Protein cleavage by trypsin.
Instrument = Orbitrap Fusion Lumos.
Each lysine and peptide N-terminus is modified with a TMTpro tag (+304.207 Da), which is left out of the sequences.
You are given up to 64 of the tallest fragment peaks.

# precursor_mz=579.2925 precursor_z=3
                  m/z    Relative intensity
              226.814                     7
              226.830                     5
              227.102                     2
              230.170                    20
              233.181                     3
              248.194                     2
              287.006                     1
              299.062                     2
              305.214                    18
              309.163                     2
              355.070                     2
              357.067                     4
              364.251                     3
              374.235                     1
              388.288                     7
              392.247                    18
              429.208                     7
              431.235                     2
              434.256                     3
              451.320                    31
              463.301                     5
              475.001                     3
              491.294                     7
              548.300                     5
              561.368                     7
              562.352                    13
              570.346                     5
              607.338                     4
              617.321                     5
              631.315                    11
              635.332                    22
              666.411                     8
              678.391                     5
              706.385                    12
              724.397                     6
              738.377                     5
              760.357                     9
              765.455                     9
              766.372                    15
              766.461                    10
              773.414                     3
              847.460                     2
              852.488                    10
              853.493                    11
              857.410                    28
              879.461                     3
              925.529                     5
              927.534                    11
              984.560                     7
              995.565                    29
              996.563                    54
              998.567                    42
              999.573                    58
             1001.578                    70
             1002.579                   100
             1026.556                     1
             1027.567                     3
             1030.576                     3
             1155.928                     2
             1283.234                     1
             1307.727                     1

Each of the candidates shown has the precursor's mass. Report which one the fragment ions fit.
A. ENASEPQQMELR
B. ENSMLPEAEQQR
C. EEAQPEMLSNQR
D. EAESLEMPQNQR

Choice B (ENSMLPEAEQQR).

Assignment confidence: high, 99%
Annotated peaks: cleaved tag = 305.214, y7²⁺ = 429.208, y3 = 431.235, b1 = 434.256, b2 = 548.300, a3 = 607.338, b3-H2O = 617.321, y5 = 631.315, b3 = 635.332, a4 = 738.377, y6 = 760.357, b4 = 766.372, y7 = 857.410, b5 = 879.461